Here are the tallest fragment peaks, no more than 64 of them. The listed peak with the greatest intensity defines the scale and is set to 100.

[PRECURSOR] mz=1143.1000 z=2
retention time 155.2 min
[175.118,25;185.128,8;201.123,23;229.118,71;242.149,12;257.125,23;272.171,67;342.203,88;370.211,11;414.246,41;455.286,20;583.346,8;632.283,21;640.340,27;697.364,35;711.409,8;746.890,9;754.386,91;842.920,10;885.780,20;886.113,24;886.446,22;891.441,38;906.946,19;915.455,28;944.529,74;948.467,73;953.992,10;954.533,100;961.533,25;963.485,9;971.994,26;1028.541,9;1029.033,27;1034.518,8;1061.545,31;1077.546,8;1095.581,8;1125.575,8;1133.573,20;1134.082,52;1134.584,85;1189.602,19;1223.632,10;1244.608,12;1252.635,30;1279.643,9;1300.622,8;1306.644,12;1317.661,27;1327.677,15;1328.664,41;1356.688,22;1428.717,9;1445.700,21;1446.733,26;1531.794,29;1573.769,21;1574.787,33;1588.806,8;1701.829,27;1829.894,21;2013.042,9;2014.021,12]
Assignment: KDILLQ[Deamidated]QQQQLGHGGPEAAPR [low] or KDILLQQ[Deamidated]QQQLGHGGPEAAPR [very low] or KDILLQQQQQLGHGGPEAAPR via the M+1 peak [very low]
Protein match: Interferon regulatory factor 2-binding protein 2 (IRF2BP2, Q7Z5L9)
Position in protein: 89-109
Measured neutral mass: 2284.185 Da
Labelled peaks, taking the likeliest candidate: 175.118 [y1]; 201.123 [internal DI-CO]; 229.118 [internal DI]; 242.149 [internal QL]; 257.125 [internal QQ]; 272.171 [y2]; 342.203 [internal DIL]; 414.246 [y4]; 455.286 [internal DILL]; 640.340 [y6]; 697.364 [y7]; 754.386 [y8]; 842.920 [y16-H2O^2]; 891.441 [y9]; 948.467 [y10]; 963.485 [b18-NH3^2]; 971.994 [b18^2]; 1061.545 [y11]; 1134.082 [precursor-H2O^2]; 1134.584 [precursor-NH3^2]; 1189.602 [y12]; 1300.622 [y13-NH3]; 1317.661 [y13]; 1428.717 [y14-NH3]; 1445.700 [y14]; 1531.794 [b13]; 1573.769 [y15]; 2014.021 [b19]

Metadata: The sample comes from Homo sapiens. Experimental condition: material: formalin-fixed paraffin-embedded tumor tissue; clinical group: diffuse large B-cell lymphoma; mixed: patient tumor and super-SILAC cell line standard; extract: tryptic peptides, strong anion exchange fractionation. Acquired with HCD fragmentation.